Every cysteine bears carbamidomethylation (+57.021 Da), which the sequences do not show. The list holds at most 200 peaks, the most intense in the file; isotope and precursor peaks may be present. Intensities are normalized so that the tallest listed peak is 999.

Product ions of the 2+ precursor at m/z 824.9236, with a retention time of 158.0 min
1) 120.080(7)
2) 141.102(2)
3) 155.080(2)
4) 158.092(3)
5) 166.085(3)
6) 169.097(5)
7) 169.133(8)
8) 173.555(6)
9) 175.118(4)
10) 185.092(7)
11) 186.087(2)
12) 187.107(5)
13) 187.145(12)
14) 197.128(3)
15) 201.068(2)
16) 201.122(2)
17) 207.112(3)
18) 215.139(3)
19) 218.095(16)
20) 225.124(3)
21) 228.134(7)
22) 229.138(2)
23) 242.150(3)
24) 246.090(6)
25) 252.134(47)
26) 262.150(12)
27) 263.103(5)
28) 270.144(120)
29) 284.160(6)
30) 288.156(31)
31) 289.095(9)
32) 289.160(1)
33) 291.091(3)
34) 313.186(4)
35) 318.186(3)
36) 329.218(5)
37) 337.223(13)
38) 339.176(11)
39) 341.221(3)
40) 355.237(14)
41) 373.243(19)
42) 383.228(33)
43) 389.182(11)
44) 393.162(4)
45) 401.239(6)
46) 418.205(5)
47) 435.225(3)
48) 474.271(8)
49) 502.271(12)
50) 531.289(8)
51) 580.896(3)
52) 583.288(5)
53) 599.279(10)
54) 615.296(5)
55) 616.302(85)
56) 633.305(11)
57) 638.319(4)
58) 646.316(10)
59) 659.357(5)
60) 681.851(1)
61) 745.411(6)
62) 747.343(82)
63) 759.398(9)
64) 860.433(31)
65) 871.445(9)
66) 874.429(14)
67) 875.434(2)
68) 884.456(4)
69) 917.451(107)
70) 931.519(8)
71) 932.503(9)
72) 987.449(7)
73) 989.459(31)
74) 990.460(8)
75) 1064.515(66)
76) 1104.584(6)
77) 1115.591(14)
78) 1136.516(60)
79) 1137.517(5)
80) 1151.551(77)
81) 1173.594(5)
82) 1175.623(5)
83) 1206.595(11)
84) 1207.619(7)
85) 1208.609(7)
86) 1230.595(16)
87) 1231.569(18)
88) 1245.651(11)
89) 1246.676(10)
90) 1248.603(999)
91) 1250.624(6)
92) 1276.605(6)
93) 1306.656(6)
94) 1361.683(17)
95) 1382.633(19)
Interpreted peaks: 120.080 = immonium F, 158.092 = y1-NH3, 169.097 = b2-H2O, 175.118 = y1, 185.092 = internal-PS, 187.107 = b2, 187.145 = internal-TI-CO, 197.128 = internal-TI-H2O, 215.139 = internal-TI, 262.150 = y2, 270.144 = b3-H2O, 288.156 = b3, 289.160 = b3 iso1, 373.243 = a4, 383.228 = b4-H2O, 389.182 = internal-PSFG, 401.239 = b4, 599.279 = y5-NH3, 616.302 = y5, 633.305 = internal-PSFGIM, 747.343 = y6, 860.433 = y7, 917.451 = y8, 1064.515 = y9, 1151.551 = y10, 1230.595 = y11-H2O, 1231.569 = y11-NH3, 1248.603 = y11, 1361.683 = y12
Likeliest peptide: VSTIPSFGIMPQESR
Reliability: very strong
Not ruled out: none
PTMs: none; Molecular formula: C72H117N19O23S; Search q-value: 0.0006; Stretches of unproven order: V1-S2, P11-E13

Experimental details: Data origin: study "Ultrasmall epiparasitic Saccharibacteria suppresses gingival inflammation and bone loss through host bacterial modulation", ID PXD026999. The sample derives from Schaalia odontolytica. The sample: material: cell wall; medium: brain heart infusion (BHI) broth; time: 24 h growth; extract: mutanolysin-released cell wall proteins. The protease here was trypsin. Instrument: Orbitrap Fusion.